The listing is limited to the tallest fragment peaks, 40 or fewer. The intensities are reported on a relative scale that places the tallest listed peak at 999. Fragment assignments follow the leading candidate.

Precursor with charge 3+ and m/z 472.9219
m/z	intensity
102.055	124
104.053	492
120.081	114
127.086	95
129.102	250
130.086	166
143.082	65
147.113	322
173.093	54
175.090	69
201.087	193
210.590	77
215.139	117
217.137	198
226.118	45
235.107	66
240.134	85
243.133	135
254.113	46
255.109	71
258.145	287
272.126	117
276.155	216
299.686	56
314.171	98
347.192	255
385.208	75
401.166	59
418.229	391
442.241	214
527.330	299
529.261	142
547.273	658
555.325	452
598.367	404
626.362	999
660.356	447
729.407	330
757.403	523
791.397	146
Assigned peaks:
y1 +K: 147.113
y2 +E: 276.155
y3 +A: 347.192
y4 +A: 418.229
y5 +E: 547.273
y6 +I: 660.356
y7 +M: 791.397
b4: 442.241
b5 +L: 555.325
b6 +A: 626.362
b7 +M: 757.403
y1-H2O: 129.102
y1-NH3: 130.086
y2-H2O: 258.145
y5-H2O: 529.261
b2-NH3: 255.109
a5: 527.330
a6: 598.367
a7: 729.407
int AA: 143.082
int EA-CO: 173.093
int EA: 201.087
int IE-CO: 215.139
int IE: 243.133
int EAA-H2O: 254.113
int EAA: 272.126
int IEA: 314.171
int IEAA: 385.208
int EAAE: 401.166
E immonium: 102.055
M immonium: 104.053
ID: DRIGLAMIEAAEK
Estimated confidence: 0.99
PTMs: none
Calculated mass: 1415.7442 Da
Matched intensity: 91%
Backbone bonds with an ion: 9 of 12
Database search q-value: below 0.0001
Protein's organism: Bacillus subtilis
Neutral mass: 1415.744 Da
Order not fixed by the main ion series: D1-G4

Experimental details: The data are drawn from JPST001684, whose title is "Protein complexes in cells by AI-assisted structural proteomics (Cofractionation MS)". Source species: Bacillus subtilis subsp. subtilis str. 168. Sample conditions: strain: 168. Protein digestion was performed with trypsin. Note that the instrument was Q Exactive.